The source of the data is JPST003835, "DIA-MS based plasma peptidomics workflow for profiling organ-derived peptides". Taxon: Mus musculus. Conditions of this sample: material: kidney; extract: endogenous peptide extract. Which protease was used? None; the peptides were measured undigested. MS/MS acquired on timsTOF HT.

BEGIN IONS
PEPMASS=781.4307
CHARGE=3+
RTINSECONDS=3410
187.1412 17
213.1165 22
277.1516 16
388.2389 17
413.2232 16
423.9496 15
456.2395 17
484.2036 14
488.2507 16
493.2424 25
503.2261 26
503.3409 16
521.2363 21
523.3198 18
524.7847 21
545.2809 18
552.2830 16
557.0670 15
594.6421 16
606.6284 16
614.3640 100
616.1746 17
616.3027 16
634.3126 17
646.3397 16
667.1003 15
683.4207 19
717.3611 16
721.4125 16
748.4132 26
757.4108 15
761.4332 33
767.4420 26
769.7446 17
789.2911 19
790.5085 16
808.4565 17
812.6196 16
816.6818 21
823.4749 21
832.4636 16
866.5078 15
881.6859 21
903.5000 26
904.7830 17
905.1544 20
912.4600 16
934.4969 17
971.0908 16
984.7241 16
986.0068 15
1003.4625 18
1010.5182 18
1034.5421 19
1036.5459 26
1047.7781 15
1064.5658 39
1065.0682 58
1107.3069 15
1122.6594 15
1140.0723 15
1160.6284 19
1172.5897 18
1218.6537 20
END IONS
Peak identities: [(614.3640, "y5"), (761.4332, "y6 +F"), (832.4636, "y7 +A"), (903.5000, "y8 +A"), (1034.5421, "y9 +M"), (1218.6537, "y11 +LA"), (1064.5658, "y20 2+"), (717.3611, "b8-H2O"), (187.1412, "a2"), (1065.0682, "y20 2+ 13C")]
Top candidate: TLGGTAYAIYLLAMAAFPKKQN, 0.90
Monoisotopic mass: 2341.2504 Da | Explained intensity: 26% | Bond coverage: 7 of 21 | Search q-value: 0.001 | Protein: Cytochrome c oxidase subunit 7A2, mitochondrial (Cox7a2, P48771) | Position in protein: 62-83 | Species: Mus musculus | Order taken from the database: T1-L2, G3-L11, L12-A13, P18-N22